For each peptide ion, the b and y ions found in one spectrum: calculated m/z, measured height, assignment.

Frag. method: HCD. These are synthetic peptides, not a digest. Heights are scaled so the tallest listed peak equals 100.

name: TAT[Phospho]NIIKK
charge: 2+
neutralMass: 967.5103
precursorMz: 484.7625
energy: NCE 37
msms:
  147.113: 100  # y1
  173.092: 66  # b2
  275.208: 99  # y2
  354.106: 8  # b3
  388.292: 57  # y3
  468.149: 10  # b4
  501.376: 29  # y4
  581.233: 8  # b5
  615.419: 50  # y5

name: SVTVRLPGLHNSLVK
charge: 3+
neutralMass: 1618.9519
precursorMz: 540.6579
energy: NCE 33
msms:
  147.113: 23  # y1
  187.108: 18  # b2
  246.181: 8  # y2
  272.166: 1  # b5++
  288.155: 2  # b3
  349.203: 12  # y6++
  359.265: 2  # y3
  405.745: 2  # y7++
  446.297: 6  # y4
  482.782: 5  # y9++
  530.817: 8  # b10++
  543.325: 8  # b5
  560.340: 11  # y5
  587.838: 16  # b11++
  617.375: 6  # y11++
  631.354: 26  # b12++
  656.409: 6  # b6
  666.909: 10  # y12++
  687.896: 7  # b13++
  697.399: 11  # y6
  717.433: 100  # y13++
  766.967: 5  # y14++
  810.483: 11  # y7
  867.505: 2  # y8
  923.567: 17  # b9
  964.557: 6  # y9
  1060.626: 2  # b10

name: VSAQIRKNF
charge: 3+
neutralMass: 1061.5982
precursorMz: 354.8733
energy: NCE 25
msms:
  166.086: 3  # y1
  187.108: 2  # b2
  280.129: 2  # y2
  403.238: 6  # y6++
  438.756: 22  # y7++
  482.272: 100  # y8++
  564.325: 4  # y4
  677.409: 8  # y5
  805.468: 7  # y6

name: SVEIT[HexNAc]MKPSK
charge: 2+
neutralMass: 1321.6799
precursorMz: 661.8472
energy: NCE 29
msms:
  147.113: 9  # y1
  187.108: 90  # b2
  316.150: 100  # b3
  331.198: 35  # y3
  429.234: 15  # b4
  459.293: 44  # y4
  590.333: 31  # y5
  894.460: 11  # y6
  1007.544: 11  # y7
  1136.587: 16  # y8